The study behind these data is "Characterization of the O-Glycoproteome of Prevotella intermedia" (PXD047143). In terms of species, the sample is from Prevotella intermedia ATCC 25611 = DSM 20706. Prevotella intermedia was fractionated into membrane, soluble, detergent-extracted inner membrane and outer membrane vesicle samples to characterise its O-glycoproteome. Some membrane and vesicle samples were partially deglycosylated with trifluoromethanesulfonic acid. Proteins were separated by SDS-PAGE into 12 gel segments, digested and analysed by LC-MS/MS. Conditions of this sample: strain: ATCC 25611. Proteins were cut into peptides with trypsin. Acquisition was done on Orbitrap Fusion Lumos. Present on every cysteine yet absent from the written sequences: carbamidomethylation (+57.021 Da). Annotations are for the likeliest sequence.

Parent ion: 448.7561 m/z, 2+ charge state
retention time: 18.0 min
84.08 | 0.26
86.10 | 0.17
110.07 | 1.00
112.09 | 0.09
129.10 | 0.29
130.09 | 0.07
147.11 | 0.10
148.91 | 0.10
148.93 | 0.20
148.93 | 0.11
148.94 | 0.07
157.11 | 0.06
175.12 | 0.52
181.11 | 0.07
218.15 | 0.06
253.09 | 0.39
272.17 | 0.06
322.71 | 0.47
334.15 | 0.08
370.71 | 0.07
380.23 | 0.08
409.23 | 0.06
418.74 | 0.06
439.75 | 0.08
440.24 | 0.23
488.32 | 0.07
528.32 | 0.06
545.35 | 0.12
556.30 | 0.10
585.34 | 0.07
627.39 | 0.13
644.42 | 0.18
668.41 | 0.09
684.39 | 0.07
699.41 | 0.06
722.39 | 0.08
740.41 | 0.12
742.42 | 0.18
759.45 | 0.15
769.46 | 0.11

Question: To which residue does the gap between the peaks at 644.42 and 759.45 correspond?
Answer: gap=115.03; residue=aspartate (D); residue mass=115.03

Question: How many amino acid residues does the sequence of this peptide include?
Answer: It contains 7 residues.

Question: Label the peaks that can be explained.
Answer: 175.12 -> y1, 545.35 -> y4, 644.42 -> y5, 322.71 -> y5++, 759.45 -> y6, 380.23 -> y6++, 253.09 -> b2, 722.39 -> b6, 157.11 -> y1-H2O, 528.32 -> y4-NH3, 627.39 -> y5-NH3, 742.42 -> y6-NH3, 334.15 -> b3-H2O, 439.75 -> p-H2O++, 440.24 -> p-NH3++, 86.10 -> imm. L/I, 110.07 -> imm. H, 112.09 -> imm. R-NH3

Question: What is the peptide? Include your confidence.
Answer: HDVTIRR
Chance of being right: 98%

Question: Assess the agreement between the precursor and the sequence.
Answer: The m/z should be 448.7567 in theory, so the error is -1.3 ppm.

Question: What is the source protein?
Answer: DNA gyrase subunit A (gyrA, A0A2D3LLD3), residues 361 to 367 (shared; other genes: 1).